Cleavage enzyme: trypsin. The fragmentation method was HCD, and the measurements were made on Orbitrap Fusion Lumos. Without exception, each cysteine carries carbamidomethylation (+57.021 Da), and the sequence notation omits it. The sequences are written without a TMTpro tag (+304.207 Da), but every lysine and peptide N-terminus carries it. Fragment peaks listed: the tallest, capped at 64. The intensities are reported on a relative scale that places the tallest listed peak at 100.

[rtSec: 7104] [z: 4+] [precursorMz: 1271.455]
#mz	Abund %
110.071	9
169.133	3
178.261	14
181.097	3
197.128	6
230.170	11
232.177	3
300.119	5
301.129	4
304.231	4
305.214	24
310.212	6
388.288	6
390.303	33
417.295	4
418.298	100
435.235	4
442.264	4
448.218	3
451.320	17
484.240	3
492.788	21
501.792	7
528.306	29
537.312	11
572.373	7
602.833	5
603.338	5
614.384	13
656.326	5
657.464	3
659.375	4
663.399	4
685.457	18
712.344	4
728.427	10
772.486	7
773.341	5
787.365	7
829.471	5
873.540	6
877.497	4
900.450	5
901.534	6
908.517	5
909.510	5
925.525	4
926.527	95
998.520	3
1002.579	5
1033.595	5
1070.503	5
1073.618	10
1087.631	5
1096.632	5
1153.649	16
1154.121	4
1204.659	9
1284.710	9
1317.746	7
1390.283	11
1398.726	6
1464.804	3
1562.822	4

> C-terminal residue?
Lysine (K).

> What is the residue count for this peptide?
It contains 39 residues.

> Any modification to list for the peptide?
No, there is none to report.

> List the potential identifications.
LPGISETAMIFAGVDVTKEPIPVLPTVHYNMGGIPTNYK
Confidence in the match: confident

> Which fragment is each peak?
110.071 [H immonium] | 169.133 [int(PV-CO)] | 197.128 [int(PV)] | 301.129 [int(HY)] | 305.214 [whole tag] | 310.212 [int(IPV)] | 390.303 [a1] | 418.298 [b1] | 435.235 [int(PTVH)] | 451.320 [y1] | 484.240 [int(PGISE)] | 572.373 [b3] | 614.384 [y2] | 657.464 [a4] | 663.399 [int(TKE)] | 685.457 [b4] | 712.344 [int(PTVHYN)] | 728.427 [y3] | 772.486 [b5] | 829.471 [y4] | 873.540 [a6] | 901.534 [b6] | 908.517 [y5-H2O] | 926.527 [y5] | 998.520 [y15++] | 1002.579 [b7] | 1073.618 [b8] | 1096.632 [y7] | 1153.649 [y8] | 1204.659 [b9] | 1317.746 [b10] | 1398.726 [y10] | 1464.804 [b11]

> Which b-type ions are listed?
b1, b3, b4, b5, b6, b7, b8, b9, b10 and b11.

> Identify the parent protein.
Succinate dehydrogenase [ubiquinone] flavoprotein subunit, mitochondrial (Sdha, Q8K2B3), residues 380 to 418.